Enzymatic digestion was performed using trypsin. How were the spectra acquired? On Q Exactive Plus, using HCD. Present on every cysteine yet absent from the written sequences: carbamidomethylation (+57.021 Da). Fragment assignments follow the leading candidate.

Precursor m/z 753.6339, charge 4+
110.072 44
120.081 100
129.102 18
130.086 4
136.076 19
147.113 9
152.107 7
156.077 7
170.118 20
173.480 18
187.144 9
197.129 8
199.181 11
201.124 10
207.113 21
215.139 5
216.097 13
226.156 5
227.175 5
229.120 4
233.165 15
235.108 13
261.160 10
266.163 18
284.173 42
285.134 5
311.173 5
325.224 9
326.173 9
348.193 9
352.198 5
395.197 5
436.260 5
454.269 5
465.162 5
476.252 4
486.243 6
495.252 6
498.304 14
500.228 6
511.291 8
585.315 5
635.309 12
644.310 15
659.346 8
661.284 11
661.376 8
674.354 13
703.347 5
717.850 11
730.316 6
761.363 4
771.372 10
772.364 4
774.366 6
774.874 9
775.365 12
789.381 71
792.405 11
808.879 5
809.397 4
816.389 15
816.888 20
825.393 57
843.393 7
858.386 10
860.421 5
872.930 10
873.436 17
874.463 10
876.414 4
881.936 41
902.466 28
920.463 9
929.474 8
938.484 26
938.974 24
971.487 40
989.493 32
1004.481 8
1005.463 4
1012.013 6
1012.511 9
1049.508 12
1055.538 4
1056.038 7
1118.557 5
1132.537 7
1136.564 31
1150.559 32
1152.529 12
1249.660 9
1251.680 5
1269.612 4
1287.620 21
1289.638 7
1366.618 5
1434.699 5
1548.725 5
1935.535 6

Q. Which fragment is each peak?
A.
120.081,imm. F
789.381,b7
825.393,y12^2+
110.072,imm. H
284.173,y2
881.936,y13^2+
971.487,b9-H2O
1150.559,y8
989.493,b9
1136.564,b10
902.466,b8
938.484,y14^2+
207.113,int SF-CO
1287.620,y9
816.888,y12-NH3^2+
136.076,imm. Y
129.102,y1-H2O
266.163,y2-H2O
873.436,y13-NH3^2+
644.310,y9^2+
233.165,int FL-CO
816.389,y12-H2O^2+
498.304,y3
674.354,b6
216.097,int TN
235.108,int SF
635.309,y9-H2O^2+
1049.508,y7
717.850,y10^2+
199.181,int LI-CO
792.405,y5
661.284,int PVEGYD
201.124,int IS
261.160,int FL
771.372,b7-H2O
872.930,y13-H2O^2+
1012.511,y15^2+ 13C
187.144,int IT-CO
348.193,int ISF
1249.660,b11
147.113,y1
326.173,int PVE
325.224,b3
920.463,y6
774.874,y11^2+
511.291,b5
929.474,y14-H2O^2+
197.129,int PV
661.376,y4
1056.038,y16^2+ 13C
1132.537,y8-H2O
1012.013,y15^2+
486.243,b9-H2O^2+
495.252,b9^2+
500.228,int TNFH
285.134,int FH
465.162,int EGYD
1548.725,y11
454.269,b4
227.175,int LI
215.139,int IT
395.197,b7^2+
352.198,int K[hydroxyisobutyryl]H
1118.557,b10-H2O
226.156,b2
436.260,b4-H2O
1434.699,y10
1055.538,y16^2+
1269.612,y9-H2O
229.120,int VE
130.086,y1-NH3
476.252,int ITNF
772.364,b7-NH3

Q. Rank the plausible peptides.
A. KPVEGYDISFLITNFHTEQMYK[hydroxyisobutyryl]HK
Confidence: very likely
Next best: none